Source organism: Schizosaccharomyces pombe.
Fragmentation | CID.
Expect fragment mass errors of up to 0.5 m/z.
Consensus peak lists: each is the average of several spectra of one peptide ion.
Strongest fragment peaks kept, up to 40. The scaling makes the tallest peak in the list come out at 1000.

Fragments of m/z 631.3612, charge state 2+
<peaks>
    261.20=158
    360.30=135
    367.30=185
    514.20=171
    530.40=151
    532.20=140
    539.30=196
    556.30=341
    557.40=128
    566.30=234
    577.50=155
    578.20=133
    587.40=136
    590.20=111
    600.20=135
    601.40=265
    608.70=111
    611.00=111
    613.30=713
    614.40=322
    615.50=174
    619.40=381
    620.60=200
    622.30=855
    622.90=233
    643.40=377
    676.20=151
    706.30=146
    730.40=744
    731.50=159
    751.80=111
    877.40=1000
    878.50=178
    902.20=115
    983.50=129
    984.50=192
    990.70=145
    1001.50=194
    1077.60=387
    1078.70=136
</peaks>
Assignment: AISIFSSPVVNK, probability 99%
Elemental formula: C58H96N14O17 | Theoretical neutral mass: 1260.7078 Da | Cleavages seen: 8 of 11 | From protein: Nucleoporin nup60 (nup60, O74500) | Stretches of unproven order: A1-I2, P8-V9, N11-K12
Ion assignments: 261.20 y2, 360.30 y3, 367.30 b4-H2O, 530.40 y10-H2O^2+, 532.20 b5, 539.30 y5-NH3 or y10^2+, 556.30 y5, 557.40 y5 isotope, 601.40 b6-H2O, 619.40 b6, 620.60 b6 isotope, 622.30 parent-H2O^2+, 643.40 y6, 706.30 b7, 730.40 y7, 731.50 y7 isotope, 877.40 y8, 878.50 y8 isotope, 983.50 b10-H2O, 990.70 y9, 1001.50 b10, 1077.60 y10, 1078.70 y10 isotope